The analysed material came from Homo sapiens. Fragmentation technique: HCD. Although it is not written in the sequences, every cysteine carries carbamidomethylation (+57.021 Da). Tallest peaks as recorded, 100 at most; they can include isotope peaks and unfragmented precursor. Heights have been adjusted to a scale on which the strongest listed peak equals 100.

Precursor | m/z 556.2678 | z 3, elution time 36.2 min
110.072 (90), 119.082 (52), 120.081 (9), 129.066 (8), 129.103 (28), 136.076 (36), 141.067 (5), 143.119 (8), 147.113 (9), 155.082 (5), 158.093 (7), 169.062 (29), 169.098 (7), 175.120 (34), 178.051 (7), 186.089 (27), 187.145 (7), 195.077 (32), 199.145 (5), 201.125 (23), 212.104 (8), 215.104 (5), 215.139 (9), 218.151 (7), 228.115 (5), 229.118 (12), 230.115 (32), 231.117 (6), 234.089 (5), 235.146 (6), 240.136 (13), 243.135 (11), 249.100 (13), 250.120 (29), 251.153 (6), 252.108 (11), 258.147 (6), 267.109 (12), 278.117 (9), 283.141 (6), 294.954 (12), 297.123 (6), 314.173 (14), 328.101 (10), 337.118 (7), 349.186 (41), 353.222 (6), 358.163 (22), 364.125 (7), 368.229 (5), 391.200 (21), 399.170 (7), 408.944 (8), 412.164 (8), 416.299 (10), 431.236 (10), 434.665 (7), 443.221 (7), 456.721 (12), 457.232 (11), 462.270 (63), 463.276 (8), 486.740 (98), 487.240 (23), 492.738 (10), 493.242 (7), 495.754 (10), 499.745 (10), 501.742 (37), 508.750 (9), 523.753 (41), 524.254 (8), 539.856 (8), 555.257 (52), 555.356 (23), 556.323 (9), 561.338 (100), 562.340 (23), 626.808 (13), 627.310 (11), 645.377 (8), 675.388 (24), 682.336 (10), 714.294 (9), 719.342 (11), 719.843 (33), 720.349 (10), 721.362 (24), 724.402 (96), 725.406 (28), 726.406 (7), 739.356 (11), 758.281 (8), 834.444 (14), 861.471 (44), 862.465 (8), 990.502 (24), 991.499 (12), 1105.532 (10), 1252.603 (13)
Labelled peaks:
175.120,y1 +R
349.186,y3 +SS
462.270,y4 +L
561.338,y5 +V
724.402,y6 +Y
861.471,y7 +H
431.236,y7 2+
990.502,y8 +E
495.754,y8 2+
1105.532,y9 +D
1252.603,y10 +F
626.808,y10 2+
719.342,y12 2+ +GQ
230.115,b2 +TQ
158.093,y1-NH3
212.104,b2-H2O
186.089,internal QG
201.125,internal LS
249.100,internal EH-H2O
267.109,internal EH
110.072,imm(H)
120.081,imm(F)
136.076,imm(Y)
231.117,b2 13C
463.276,y4 13C
562.340,y5 13C
627.310,y10 2+ 13C
725.406,y6 13C
726.406,y6 13C2
991.499,y8 13C
Rank 1: TQGQFDEHYVLSSR
How sure: 99%
Formula: C72H107N21O25
Calculated mass: 1665.7747 Da
Matched intensity: 45%
Backbone bonds with an ion: 10 of 13
From protein: Creatine kinase S-type, mitochondrial (CKMT2, P17540)
Protein's organism: Homo sapiens
Neutral mass: 1665.782 Da
Residues the ladder does not order: T1-Q2, G3-Q4